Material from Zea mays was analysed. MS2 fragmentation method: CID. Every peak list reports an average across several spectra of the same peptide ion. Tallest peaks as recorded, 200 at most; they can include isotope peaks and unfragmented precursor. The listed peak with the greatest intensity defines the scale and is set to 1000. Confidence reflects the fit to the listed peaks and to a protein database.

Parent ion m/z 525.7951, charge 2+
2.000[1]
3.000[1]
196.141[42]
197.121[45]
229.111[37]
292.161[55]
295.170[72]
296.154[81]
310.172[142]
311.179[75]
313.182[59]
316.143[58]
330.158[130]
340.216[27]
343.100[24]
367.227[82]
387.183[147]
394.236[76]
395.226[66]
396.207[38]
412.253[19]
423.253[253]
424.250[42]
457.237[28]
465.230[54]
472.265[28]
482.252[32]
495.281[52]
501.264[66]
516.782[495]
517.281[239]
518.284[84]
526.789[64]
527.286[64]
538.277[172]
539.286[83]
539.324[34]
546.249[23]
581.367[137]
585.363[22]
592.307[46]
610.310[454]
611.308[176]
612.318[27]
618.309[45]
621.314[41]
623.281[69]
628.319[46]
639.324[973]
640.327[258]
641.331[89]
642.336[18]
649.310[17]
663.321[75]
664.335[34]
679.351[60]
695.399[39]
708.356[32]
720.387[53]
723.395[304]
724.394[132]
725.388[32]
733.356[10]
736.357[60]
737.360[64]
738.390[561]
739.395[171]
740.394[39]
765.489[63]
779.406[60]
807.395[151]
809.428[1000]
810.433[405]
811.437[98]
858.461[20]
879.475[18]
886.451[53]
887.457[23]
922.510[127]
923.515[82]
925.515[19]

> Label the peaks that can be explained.
310.172 y2 +YK, 423.253 y3 +L, 538.277 y4 +D, 639.324 y5 +T, 738.390 y6 +V, 809.428 y7 +A, 922.510 y8 +L, 313.182 b3 +QLA, 412.253 b4 +V, 628.319 b6 +TD, 292.161 y2-18, 621.314 y5-18, 720.387 y6-18, 295.170 b3-18, 296.154 b3-17, 394.236 b4-18, 395.226 b4-17, 495.281 b5-18, 610.310 b6-18, 723.395 b7-18, 886.451 b8-18, 516.782 precursor-18^2, 229.111 internal DL, 316.143 internal VTD, 330.158 internal TDL, 387.183 internal AVTD, 424.250 y3+i, 517.281 precursor-18^2+i, 539.286 y4+i, 611.308 b6-18+i, 612.318 b6-18+2i, 640.327 y5+i, 641.331 y5+2i, 642.336 y5+3i, 724.394 b7-18+i, 725.388 b7-18+2i, 739.395 y6+i, 740.394 y6+2i, 810.433 y7+i, 811.437 y7+2i, 887.457 b8-18+i, 923.515 y8+i

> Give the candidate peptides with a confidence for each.
QLAVTDLYK [firm, 99%]

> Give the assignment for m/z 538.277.
m/z 538.277 is identified as y4, representing the last 4 residues (DLYK), charge 1+.

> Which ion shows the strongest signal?
The peak at m/z 809.428 belongs to y7, i.e. the last 7 residues (AVTDLYK), charge 1+.

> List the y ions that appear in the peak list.
y2, y3, y4, y5, y6, y7 and y8.